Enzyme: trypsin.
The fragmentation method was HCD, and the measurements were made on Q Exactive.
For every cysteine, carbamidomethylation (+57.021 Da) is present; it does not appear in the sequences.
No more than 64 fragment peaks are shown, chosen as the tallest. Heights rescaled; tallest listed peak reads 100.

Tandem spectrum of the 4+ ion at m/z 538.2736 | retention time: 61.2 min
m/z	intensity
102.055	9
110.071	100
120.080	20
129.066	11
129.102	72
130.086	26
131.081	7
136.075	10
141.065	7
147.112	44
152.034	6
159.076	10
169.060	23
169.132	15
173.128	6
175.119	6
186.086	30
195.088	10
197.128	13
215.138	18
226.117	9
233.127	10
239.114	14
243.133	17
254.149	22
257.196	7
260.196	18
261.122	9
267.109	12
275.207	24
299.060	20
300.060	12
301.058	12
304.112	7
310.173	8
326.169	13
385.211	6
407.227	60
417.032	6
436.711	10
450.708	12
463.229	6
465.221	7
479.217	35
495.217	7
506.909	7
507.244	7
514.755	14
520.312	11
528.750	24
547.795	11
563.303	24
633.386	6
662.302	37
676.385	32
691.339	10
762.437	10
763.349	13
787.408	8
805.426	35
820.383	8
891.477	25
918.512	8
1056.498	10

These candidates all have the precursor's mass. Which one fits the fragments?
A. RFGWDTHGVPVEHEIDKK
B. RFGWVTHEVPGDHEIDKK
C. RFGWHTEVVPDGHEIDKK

Result: A, RFGWDTHGVPVEHEIDKK. Matched ions (b and y): 12 for A, 6 for B and 6 for C.

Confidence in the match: 0.99
Marked peaks: E immonium (102.055), H immonium (110.071), F immonium (120.080), y1-18 (129.102), y1-17 (130.086), y1 (147.112), int(GVP) (254.149), y2-18 (257.196), y2 (275.207), int(PVE) (326.169), y6^2+ (385.211), b7^2+ (450.708), int(PVEH) (463.229), b8^2+ (479.217), int(VEHE) (495.217), b13^3+ (506.909), b13^3+ iso1 (507.244), b9^2+ (528.750), y9^2+ (547.795), b5 (662.302), b12^2+ (691.339), b6 (763.349), b9 (1056.498)